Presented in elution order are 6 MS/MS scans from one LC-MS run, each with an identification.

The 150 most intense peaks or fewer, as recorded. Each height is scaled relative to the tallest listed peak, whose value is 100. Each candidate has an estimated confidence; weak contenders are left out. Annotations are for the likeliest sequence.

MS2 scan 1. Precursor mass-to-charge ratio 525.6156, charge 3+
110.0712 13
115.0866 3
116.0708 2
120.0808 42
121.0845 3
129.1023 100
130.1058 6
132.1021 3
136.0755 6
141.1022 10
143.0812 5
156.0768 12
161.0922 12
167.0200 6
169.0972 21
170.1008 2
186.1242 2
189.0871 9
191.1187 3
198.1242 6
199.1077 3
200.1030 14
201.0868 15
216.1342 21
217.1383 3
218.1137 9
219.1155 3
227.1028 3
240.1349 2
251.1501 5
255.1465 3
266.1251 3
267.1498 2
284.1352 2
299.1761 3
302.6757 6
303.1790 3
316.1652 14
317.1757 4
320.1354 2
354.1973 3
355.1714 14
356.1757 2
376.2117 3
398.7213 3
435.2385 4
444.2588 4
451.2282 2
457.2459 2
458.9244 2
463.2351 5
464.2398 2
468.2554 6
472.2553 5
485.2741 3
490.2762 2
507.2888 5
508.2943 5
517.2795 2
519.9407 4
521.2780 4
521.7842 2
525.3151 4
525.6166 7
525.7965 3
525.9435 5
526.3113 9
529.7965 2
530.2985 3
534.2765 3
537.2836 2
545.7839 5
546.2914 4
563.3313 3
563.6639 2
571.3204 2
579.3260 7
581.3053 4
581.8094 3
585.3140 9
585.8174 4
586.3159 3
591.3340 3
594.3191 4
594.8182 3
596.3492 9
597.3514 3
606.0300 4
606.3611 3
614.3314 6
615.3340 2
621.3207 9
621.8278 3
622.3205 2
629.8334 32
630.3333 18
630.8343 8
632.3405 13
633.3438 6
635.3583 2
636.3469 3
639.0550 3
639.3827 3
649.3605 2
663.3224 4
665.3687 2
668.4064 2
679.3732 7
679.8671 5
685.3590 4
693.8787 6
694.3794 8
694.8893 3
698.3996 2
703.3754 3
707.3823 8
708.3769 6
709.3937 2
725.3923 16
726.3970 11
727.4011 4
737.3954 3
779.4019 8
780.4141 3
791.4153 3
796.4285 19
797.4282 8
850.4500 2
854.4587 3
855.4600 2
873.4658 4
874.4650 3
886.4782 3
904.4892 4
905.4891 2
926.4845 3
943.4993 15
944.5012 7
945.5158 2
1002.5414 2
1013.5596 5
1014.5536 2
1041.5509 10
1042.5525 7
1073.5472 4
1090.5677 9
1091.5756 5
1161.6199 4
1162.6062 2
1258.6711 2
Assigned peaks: 120.0808 is imm(F); 629.8334 is y11(2+); 169.0972 is internal PA; 216.1342 is internal SK; 796.4285 is y7; 630.3333 is y11(2+) isotope; 725.3923 is y6; 201.0868 is y2-NH3; 943.4993 is y8; 200.1030 is y2-H2O; 355.1714 is y3; 316.1652 is internal PAF; 110.0712 is imm(H); 632.3405 is b6; 161.0922 is a2; 726.3970 is y6 isotope; 141.1022 is internal PA-CO; 218.1137 is y2; 1090.5677 is y9; 189.0871 is b2; 621.3207 is y11-NH3(2+); 596.3492 is y5; 707.3823 is y6-H2O; 779.4019 is b7; 630.8343 is y11(2+) 2nd isotope; 694.3794 is y12(2+) isotope; 797.4282 is y7 isotope; 525.6166 is prec(3+); 579.3260 is y5-NH3; 944.5012 is y8 isotope; 679.3732 is b12(2+); 468.2554 is y4; 693.8787 is y12(2+); 633.3438 is b6 isotope; 708.3769 is y6-NH3; 198.1242 is internal SK-H2O; 614.3314 is b6-H2O; 1091.5756 is y9 isotope; 545.7839 is y9(2+); 463.2351 is internal PAFF; 251.1501 is internal LH; 472.2553 is y8(2+); 444.2588 is internal KPAF; 1161.6199 is y10; 685.3590 is y12-NH3(2+); 1073.5472 is y9-NH3; 519.9407 is prec-NH3(3+); 581.3053 is y10(2+); 727.4011 is y6 2nd isotope; 317.1757 is b3; 621.8278 is y11-NH3(2+) isotope; 121.0845 is imm(F) isotope; 597.3514 is y5 isotope; 485.2741 is b5; 266.1251 is internal HQ; 398.7213 is y7(2+); 299.1761 is b3-H2O; 219.1155 is y2 isotope; 737.3954 is y13(2+); 581.8094 is y10(2+) isotope; 199.1077 is b4-NH3(2+); 217.1383 is internal SK isotope; 926.4845 is y8-NH3; 354.1973 is y6-H2O(2+); 170.1008 is internal PA isotope; 615.3340 is b6-H2O isotope; 1258.6711 is y11; 464.2398 is internal PAFF isotope; 850.4500 is b8; 451.2282 is y4-NH3; 537.2836 is y9-NH3(2+); 356.1757 is y3 isotope
Putative peptide: TSKPAFFAEKLHQA
Confidence: near certain
Alternative assignments: -
Modified residues: none; Cleavages seen: 12 of 13; Taxon: Homo sapiens

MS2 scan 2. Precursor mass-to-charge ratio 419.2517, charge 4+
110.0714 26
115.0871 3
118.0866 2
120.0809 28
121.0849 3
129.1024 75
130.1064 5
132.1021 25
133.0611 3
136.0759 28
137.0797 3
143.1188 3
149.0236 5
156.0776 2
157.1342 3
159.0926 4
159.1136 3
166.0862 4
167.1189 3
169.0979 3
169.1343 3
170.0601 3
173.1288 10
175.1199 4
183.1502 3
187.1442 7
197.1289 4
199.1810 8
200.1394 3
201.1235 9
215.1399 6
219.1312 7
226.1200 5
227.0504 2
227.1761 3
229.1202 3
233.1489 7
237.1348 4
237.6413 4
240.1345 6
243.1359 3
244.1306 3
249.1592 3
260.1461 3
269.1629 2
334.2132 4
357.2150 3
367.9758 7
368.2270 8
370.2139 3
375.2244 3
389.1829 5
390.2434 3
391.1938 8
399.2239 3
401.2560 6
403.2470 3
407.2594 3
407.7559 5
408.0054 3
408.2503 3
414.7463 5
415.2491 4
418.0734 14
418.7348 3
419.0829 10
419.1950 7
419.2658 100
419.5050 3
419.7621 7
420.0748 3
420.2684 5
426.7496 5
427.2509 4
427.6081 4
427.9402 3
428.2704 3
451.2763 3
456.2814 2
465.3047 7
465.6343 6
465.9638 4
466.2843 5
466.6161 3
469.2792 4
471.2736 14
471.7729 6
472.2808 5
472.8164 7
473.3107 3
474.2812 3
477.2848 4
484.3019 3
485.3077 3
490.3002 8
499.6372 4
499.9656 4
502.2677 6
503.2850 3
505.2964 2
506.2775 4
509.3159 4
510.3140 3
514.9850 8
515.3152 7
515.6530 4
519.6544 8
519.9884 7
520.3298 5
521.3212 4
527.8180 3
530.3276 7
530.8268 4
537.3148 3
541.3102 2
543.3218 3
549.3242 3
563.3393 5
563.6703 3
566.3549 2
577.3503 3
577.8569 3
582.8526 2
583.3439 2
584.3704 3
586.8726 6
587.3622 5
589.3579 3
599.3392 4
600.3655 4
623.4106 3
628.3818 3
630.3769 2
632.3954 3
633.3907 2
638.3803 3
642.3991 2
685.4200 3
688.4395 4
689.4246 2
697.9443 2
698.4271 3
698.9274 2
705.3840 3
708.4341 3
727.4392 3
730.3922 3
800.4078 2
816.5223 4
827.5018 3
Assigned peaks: 132.1021 is y1; 514.9850 is y13(3+); 530.3276 is y9(2+); 233.1489 is y2; 472.8164 is y8(2+); 515.3152 is y13(3+) isotope; 215.1399 is y2-H2O; 502.2677 is b4; 586.8726 is y10(2+); 389.1829 is b3; 414.7463 is prec-H2O(4+); 688.4395 is y6; 599.3392 is b10-NH3(2+); 521.3212 is y9-H2O(2+); 530.8268 is y9(2+) isotope; 816.5223 is y7; 515.6530 is y13(3+) 2nd isotope; 577.8569 is y10-H2O(2+); 589.3579 is y5; 543.3218 is b9(2+); 730.3922 is b6; 260.1461 is b2
Putative peptide: MKEILDKKVEKVTI
Confidence: near certain
Alternative assignments: -
Modified residues: none; Cleavages seen: 11 of 13

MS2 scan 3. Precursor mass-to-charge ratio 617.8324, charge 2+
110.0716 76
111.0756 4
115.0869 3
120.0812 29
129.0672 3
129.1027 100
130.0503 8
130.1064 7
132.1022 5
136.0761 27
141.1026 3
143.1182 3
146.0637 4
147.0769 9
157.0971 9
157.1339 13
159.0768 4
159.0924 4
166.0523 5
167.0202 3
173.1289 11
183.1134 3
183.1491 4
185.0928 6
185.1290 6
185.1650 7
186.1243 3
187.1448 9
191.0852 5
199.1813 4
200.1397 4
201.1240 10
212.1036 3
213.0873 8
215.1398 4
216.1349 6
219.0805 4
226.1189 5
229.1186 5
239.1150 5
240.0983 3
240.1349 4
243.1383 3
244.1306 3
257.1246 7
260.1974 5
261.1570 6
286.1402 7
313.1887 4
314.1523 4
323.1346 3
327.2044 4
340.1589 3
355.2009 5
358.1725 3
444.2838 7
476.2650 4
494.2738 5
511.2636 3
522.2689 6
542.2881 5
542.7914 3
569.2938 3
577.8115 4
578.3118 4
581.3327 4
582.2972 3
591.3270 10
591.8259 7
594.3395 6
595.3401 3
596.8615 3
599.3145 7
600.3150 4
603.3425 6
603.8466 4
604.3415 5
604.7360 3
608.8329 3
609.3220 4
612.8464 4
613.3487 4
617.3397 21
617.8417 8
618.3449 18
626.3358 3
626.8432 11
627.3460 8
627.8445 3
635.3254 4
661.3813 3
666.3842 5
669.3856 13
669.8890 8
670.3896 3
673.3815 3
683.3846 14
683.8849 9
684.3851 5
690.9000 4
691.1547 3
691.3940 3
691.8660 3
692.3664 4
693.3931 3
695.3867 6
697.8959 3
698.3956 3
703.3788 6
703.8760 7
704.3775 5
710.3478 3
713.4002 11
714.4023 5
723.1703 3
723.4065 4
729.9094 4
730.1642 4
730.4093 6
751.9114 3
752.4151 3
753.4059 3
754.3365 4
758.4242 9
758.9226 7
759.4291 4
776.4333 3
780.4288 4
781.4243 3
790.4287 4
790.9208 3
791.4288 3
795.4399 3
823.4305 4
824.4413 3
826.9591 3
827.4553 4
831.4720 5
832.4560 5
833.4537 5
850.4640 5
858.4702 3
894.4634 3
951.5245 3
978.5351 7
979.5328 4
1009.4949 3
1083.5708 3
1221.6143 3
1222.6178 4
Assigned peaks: 129.1027 is a2; 110.0716 is imm(H); 120.0812 is imm(F); 713.4002 is y6; 157.0971 is b2; 978.5351 is b9; 286.1402 is b3; 130.1064 is a2 isotope; 257.1246 is y2; 522.2689 is b5; 695.3867 is y6-H2O; 594.3395 is internal PLVFH; 832.4560 is y7-H2O; 833.4537 is y7-H2O isotope; 494.2738 is a5; 714.4023 is y6 isotope; 831.4720 is b8; 850.4640 is y7; 239.1150 is y2-H2O; 979.5328 is b9 isotope; 111.0756 is imm(H) isotope; 609.3220 is prec-NH3(2+); 595.3401 is internal PLVFH isotope; 608.8329 is prec-H2O(2+)
Putative peptide: GVEVHPLVFHT
Confidence: near certain
Alternative assignments: -
Modified residues: none; Cleavages seen: 6 of 10; Taxon: Homo sapiens

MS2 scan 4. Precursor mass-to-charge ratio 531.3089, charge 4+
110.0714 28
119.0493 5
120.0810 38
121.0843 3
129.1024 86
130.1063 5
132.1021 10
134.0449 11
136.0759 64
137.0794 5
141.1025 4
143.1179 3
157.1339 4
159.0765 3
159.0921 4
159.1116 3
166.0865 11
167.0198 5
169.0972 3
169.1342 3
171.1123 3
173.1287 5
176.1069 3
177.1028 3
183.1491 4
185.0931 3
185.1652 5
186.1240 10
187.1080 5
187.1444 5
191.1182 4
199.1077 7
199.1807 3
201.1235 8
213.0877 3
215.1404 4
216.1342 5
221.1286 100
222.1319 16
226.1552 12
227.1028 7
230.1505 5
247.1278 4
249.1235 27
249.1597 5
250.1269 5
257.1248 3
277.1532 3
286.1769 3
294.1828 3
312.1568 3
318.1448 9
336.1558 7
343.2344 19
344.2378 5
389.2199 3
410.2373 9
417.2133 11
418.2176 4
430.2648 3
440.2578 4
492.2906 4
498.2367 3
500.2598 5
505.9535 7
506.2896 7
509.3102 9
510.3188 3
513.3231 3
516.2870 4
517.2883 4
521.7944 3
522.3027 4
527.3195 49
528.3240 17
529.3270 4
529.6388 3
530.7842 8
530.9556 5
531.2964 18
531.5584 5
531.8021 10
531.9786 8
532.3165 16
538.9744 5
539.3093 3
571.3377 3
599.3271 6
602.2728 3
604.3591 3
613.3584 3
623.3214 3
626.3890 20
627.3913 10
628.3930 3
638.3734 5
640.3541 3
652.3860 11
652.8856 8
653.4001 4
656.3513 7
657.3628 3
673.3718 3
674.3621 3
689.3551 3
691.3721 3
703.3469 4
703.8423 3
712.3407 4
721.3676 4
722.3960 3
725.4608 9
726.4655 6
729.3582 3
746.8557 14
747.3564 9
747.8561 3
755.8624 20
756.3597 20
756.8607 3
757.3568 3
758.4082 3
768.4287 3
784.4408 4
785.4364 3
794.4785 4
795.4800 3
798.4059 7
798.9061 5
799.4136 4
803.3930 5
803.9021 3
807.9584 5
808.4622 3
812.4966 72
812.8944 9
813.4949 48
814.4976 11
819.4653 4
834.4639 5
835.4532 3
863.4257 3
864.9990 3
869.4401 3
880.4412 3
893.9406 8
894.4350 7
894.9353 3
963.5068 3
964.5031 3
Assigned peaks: 527.3195 is b11(2+); 120.0810 is imm(F); 110.0714 is imm(H); 652.3860 is b13(2+); 166.0865 is y1; 410.2373 is y7(2+); 652.8856 is b13(2+) isotope; 656.3513 is b7; 506.2896 is b15(3+) isotope; 505.9535 is b15(3+); 599.3271 is b6; 538.9744 is b16(3+); 807.9584 is b16(2+); 500.2598 is b5; 440.2578 is b9-H2O(2+); 819.4653 is y7; 784.4408 is b8; 571.3377 is a6; 539.3093 is b16(3+) isotope; 294.1828 is y2; 277.1532 is y2-NH3; 808.4622 is b16(2+) isotope; 121.0843 is imm(F) isotope; 613.3584 is y11(2+); 312.1568 is internal PDV
Putative peptide: ARGQSVGKLGVLHPDVITKF
Confidence: near certain
Alternative assignments: -
Modified residues: none; Cleavages seen: 11 of 19; Taxon: Homo sapiens
Likely interfering peptide: TFSVVPSPKV, charge 2, m/z 530.81; its peaks: 249.1235 is b2; 336.1558 is b3; 343.2344 is y3; 430.2648 is y4; 626.3890 is y6; 725.4608 is y7; 812.4966 is y8

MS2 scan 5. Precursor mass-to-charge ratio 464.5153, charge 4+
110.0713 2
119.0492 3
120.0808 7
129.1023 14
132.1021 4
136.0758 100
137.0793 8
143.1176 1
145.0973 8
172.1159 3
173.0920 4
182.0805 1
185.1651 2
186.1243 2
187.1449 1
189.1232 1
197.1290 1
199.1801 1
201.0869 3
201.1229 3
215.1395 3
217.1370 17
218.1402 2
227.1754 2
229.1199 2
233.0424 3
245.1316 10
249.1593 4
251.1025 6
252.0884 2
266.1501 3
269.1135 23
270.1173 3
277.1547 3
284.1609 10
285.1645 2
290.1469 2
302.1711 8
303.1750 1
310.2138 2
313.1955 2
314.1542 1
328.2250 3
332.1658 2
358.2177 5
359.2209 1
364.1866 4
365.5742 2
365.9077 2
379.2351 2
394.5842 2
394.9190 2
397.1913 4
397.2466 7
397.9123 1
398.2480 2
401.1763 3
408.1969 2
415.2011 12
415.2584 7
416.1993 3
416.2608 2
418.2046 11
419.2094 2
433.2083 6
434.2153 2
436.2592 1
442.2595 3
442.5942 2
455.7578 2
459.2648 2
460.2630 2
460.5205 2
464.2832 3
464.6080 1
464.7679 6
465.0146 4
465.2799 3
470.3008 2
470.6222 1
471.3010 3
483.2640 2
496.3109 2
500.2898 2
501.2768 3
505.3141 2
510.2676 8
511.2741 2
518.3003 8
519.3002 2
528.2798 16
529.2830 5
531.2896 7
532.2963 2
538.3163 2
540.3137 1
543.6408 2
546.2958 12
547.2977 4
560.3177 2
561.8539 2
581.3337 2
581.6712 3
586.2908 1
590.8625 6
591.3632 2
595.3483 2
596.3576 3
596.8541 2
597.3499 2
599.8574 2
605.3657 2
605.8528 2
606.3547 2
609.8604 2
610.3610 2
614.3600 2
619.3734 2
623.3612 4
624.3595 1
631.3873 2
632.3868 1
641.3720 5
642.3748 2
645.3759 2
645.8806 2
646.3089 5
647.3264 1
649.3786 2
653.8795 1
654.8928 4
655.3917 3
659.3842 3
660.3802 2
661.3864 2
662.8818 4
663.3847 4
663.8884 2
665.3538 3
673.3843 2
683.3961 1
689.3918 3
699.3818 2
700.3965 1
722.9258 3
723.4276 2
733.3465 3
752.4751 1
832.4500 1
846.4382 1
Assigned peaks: 415.2011 is y7-NH3(2+); 418.2046 is y3; 531.2896 is y4; 646.3089 is y5; 662.8818 is b11(2+); 663.3847 is b11(2+) isotope; 401.1763 is y3-NH3; 266.1501 is y4(2+); 733.3465 is y6; 442.2595 is b11(3+); 581.6712 is y14(3+) isotope; 596.3576 is b10-H2O(2+); 505.3141 is b8(2+); 419.2094 is y3 isotope; 290.1469 is y2; 532.2963 is y4 isotope; 605.3657 is b10(2+); 442.5942 is b11(3+) isotope; 596.8541 is b10-H2O(2+) isotope; 561.8539 is b9(2+); 581.3337 is y14(3+); 543.6408 is y13(3+); 496.3109 is b8-H2O(2+); 663.8884 is b11(2+) 2nd isotope; 653.8795 is b11-H2O(2+); 752.4751 is b6; 846.4382 is y7
Putative peptide: (ac)-ALKRIQKELSDLQRD
Confidence: very likely
Alternative assignments: -
Modified residues: acetylation on the N-terminus; Cleavages seen: 9 of 14; Taxon: Homo sapiens

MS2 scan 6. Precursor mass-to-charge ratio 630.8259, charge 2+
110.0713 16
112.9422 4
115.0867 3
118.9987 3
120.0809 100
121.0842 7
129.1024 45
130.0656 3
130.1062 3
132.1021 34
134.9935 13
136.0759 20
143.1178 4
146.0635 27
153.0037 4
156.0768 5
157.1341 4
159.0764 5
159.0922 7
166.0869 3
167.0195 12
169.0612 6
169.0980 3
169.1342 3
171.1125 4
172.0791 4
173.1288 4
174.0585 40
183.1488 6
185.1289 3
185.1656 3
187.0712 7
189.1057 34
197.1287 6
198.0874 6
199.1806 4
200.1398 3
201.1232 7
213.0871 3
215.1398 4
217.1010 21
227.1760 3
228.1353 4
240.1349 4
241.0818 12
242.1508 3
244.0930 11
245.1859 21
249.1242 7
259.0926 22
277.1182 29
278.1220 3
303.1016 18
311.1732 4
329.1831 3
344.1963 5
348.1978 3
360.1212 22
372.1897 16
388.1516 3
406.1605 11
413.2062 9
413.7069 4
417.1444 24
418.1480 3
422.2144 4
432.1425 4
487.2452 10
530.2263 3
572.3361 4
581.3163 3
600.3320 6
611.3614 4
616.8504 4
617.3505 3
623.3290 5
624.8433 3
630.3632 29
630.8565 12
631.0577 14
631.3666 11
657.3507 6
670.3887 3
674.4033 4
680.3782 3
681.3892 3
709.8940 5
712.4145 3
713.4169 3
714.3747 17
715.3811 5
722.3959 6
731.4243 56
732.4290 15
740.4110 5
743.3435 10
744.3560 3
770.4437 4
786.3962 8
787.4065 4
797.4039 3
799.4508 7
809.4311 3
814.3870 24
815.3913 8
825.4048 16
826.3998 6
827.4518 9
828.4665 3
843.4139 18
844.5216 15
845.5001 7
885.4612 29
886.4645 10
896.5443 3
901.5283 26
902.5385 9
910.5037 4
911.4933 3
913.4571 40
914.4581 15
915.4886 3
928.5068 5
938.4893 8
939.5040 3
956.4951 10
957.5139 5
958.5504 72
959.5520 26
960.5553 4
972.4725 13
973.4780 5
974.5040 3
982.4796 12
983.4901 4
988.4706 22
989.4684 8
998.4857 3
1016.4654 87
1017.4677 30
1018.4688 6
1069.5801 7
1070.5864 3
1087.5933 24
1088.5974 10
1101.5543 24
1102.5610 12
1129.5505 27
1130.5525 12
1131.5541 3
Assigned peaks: 1016.4654 is b10; 958.5504 is y10; 731.4243 is y7; 913.4571 is b9; 174.0585 is b1; 132.1021 is y1; 189.1057 is internal CL-CO; 1017.4677 is b10 isotope; 885.4612 is a9; 146.0635 is a1; 1129.5505 is b11; 959.5520 is y10 isotope; 901.5283 is y9; 814.3870 is b8; 417.1444 is b4; 1087.5933 is y11; 1101.5543 is a11; 988.4706 is a10; 360.1212 is b3; 217.1010 is internal CL; 245.1859 is y2; 303.1016 is b2; 732.4290 is y7 isotope; 914.4581 is b9 isotope; 1130.5525 is b11 isotope; 1102.5610 is a11 isotope; 244.0930 is internal EGG; 1088.5974 is y11 isotope; 886.4645 is a9 isotope; 902.5385 is y9 isotope; 815.3913 is b8 isotope; 989.4684 is a10 isotope; 786.3962 is a8; 187.0712 is internal EG; 1069.5801 is y11-H2O; 169.0612 is internal EG-H2O; 1018.4688 is b10 2nd isotope; 159.0764 is internal EG-CO; 787.4065 is a8 isotope; 960.5553 is y10 2nd isotope; 143.1178 is internal GL-CO; 171.1125 is internal GL; 228.1353 is internal GGL; 674.4033 is y6; 1131.5541 is b11 2nd isotope; 1070.5864 is y11-H2O isotope; 348.1978 is y3; 227.1760 is y2-H2O; 418.1480 is b4 isotope; 530.2263 is b5
Putative peptide: (ac)-MEGGLGRAVCLL
Confidence: near certain
Alternative assignments: -
Modified residues: acetylation on the N-terminus; Cleavages seen: 10 of 11; Taxon: Homo sapiens

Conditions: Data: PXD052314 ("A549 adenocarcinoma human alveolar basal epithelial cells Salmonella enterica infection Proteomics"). Species in the dataset: Escherichia coli and Homo sapiens. Recorded for this sample: strain: A549; material: cells. Digestion enzyme: none used. Instrument: Orbitrap Exploris 480 (fragmentation by HCD).